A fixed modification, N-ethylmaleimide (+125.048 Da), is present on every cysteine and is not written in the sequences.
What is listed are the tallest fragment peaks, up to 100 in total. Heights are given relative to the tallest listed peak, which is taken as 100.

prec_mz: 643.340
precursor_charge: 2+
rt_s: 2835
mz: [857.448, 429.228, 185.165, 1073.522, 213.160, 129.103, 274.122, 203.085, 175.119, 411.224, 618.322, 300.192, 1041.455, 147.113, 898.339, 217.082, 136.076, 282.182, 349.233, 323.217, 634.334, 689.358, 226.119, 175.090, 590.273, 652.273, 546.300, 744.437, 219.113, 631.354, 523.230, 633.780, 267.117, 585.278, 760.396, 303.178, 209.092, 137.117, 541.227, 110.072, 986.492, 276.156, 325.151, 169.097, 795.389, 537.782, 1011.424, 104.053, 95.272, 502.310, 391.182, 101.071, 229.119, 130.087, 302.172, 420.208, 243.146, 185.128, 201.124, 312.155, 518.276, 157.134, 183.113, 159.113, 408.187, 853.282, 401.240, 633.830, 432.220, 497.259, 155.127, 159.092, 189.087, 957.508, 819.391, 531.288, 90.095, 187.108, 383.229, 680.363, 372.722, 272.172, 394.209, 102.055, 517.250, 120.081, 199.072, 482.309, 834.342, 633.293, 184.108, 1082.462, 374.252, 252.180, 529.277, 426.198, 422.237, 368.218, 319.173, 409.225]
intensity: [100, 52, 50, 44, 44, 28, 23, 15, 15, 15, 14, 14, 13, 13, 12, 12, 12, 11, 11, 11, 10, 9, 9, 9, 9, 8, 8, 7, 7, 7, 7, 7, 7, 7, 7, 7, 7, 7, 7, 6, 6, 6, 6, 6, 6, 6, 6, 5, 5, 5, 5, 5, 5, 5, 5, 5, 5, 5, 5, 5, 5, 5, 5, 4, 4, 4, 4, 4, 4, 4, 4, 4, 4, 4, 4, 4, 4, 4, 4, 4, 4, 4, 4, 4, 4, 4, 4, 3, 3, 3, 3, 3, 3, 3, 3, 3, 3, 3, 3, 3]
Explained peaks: 175.119: y1, 303.178: y2, 432.220: y3, 531.288: y4, 618.322: y5, 689.358: y6, 760.396: y7, 857.448: y8, 986.492: y9, 1073.522: y10, 213.160: b2, 300.192: b3, 282.182: b3-H2O, 411.224: b4-H2O, 185.165: a2, 634.334: precursor-H2O++, 159.113: int SV-CO, 169.097: int PA, 183.113: int LS-H2O, 187.108: int SV, 189.087: int SE-CO, 199.072: int SE-H2O, 201.124: int LS, 217.082: int SE, 229.119: int VE, 101.071: immonium Q, 102.055: immonium E
Proposed peptide: VLSEPAASVEQR
Chance of being right: 0.99
Calculated mass: 1284.6674 Da
Explained intensity: 45%
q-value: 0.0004
Measured neutral mass: 1284.665 Da
Stretches of unproven order: V1-L2

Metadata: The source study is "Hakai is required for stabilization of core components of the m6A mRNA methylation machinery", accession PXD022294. The sample material stems from Drosophila melanogaster. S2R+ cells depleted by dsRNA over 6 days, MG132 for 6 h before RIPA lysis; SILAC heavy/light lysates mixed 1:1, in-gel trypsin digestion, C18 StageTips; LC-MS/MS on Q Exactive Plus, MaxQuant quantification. The sample: strain: S2R+; material: cells; silac mix: Hakai knockdown (heavy) vs lacZ control knockdown (light), forward. Digestion enzyme: trypsin. Setup: Q Exactive Plus, HCD.